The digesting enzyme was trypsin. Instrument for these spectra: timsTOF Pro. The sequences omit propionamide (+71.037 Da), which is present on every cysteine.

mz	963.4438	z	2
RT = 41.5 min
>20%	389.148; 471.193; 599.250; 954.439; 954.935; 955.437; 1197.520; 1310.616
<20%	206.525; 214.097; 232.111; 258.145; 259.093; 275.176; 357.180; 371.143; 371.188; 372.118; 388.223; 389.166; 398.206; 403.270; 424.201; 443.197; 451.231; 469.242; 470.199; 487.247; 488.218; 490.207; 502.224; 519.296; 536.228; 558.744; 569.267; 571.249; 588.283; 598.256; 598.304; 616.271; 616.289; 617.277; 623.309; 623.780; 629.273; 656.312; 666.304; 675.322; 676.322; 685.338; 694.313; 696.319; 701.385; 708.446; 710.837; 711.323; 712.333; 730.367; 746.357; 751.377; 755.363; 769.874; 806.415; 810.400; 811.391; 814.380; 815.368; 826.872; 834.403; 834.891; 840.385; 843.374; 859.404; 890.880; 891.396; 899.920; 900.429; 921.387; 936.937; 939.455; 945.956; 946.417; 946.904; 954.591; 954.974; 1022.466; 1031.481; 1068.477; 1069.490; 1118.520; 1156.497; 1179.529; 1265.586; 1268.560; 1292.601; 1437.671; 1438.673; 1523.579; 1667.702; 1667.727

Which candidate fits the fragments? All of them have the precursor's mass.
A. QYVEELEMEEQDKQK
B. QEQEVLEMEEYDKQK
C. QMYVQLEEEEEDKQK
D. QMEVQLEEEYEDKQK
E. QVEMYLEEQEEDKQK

The answer is D. Matched b and y fragment ions: 4 for A, 5 for B, 2 for C, 11 for D and 6 for E.

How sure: 99%
Annotation: 232.111 [a2]; 258.145 [y2-NH3]; 259.093 [int EE]; 275.176 [y2]; 357.180 [int EVQ]; 371.143 [b3-H2O]; 372.118 [b3-NH3]; 389.148 [b3]; 403.270 [y3]; 470.199 [b4-H2O]; 471.193 [b4-NH3]; 488.218 [b4]; 588.283 [a5]; 598.256 [b5-H2O]; 599.250 [b5-NH3]; 616.271 [b5]; 710.837 [y11-H2O++]; 711.323 [y11-NH3++]; 712.333 [b6-NH3]; 810.400 [y6]; 840.385 [b7-H2O]; 939.455 [y7]; 954.439 [p-H2O++]; 954.935 [p-NH3++]; 955.437 [p-NH3++ 13C]; 1068.477 [y8]; 1179.529 [y9-H2O]; 1197.520 [y9]; 1292.601 [y10-H2O]; 1310.616 [y10]; 1438.673 [y11]